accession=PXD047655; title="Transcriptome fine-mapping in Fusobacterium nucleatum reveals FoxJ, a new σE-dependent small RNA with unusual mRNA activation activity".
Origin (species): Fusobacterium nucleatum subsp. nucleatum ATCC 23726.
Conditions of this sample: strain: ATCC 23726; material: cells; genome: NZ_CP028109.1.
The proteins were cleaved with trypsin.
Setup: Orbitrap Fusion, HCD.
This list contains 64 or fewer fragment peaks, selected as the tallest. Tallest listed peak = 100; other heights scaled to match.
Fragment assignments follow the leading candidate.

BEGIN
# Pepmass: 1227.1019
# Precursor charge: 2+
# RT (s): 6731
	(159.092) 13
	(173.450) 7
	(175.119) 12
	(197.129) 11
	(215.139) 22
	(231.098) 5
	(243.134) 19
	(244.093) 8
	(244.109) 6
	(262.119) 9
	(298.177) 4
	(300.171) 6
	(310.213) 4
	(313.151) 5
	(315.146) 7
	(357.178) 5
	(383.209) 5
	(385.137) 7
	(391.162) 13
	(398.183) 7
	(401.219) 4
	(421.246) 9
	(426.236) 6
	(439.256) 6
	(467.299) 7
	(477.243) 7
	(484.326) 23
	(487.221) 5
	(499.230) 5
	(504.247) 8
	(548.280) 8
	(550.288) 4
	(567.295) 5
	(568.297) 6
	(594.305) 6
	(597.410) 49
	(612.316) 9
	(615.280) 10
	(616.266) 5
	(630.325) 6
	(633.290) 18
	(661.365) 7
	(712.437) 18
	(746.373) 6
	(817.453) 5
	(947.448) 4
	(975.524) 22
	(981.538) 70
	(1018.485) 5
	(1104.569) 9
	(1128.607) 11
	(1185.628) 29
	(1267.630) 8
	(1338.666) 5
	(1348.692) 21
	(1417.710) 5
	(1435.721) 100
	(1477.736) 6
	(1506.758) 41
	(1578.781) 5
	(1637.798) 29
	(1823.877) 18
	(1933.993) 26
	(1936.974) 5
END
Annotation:
y1 175.119
y5 477.243
y6 548.280
y7 661.365
y9 817.453
y11 975.524
y12 1104.569
y13 1267.630
y14 1338.666
y15 1435.721
y16 1506.758
y17 1637.798
y18 1823.877
y19 1936.974
b2 244.109
b3 315.146
b6 630.325
b8 947.448
b9 1018.485
y15-H2O 1417.710
b4-H2O 398.183
b5-H2O 499.230
b6-H2O 612.316
internal TL-H2O 197.129
internal TL 215.139
internal LW 300.171
internal TLW-H2O 383.209
internal TLW 401.219
Imm-W 159.092
Candidate: WGATTLWMAPAYEGTGVIAGSASR
Certainty: 99%
PTMs: none
Matched intensity: 47%
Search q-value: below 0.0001
Protein's organism: Fusobacterium nucleatum